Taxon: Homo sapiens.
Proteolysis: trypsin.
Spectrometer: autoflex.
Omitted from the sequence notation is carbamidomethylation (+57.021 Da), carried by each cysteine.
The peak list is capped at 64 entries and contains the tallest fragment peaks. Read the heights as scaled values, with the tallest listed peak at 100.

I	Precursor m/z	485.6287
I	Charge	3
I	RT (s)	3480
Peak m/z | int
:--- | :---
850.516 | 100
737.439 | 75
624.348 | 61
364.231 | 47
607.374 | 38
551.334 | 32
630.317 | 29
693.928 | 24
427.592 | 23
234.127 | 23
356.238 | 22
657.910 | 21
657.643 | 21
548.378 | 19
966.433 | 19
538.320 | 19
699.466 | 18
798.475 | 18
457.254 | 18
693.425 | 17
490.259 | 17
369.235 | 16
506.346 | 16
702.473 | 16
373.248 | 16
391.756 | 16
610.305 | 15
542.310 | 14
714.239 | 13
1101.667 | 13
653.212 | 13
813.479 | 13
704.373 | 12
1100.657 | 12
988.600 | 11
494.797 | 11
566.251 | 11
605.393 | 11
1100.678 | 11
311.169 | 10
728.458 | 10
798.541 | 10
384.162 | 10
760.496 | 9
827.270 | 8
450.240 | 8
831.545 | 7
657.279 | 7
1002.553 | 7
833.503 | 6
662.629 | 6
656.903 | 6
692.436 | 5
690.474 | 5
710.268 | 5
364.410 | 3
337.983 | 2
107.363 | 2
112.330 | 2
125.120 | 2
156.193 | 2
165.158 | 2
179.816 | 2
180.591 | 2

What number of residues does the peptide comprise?
Its length is 13 residues.

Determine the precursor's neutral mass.
1453.864 Da, which is the difference m/z − 1.00728 multiplied by 3.

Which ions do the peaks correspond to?
373.248 → y3 +VVR
624.348 → y5 +HN
737.439 → y6 +L
850.516 → y7 +L
1100.678 → y9 +LH
607.374 → y10^2+ +L
656.903 → y11^2+ +V
692.436 → y12^2+ +A
831.545 → b8
833.503 → y7-NH3
364.231 → internal LLH
450.240 → internal HNVV

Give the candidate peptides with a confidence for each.
1. AAVLLHLLHNVVR (probable)

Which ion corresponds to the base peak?
m/z 850.516 is y7: the last 7 residues (LLHNVVR), charge 1+.

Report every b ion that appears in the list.
b8.

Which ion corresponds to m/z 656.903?
m/z 656.903 corresponds to y11^2+, i.e. the last 11 residues (VLLHLLHNVVR), charge 2+.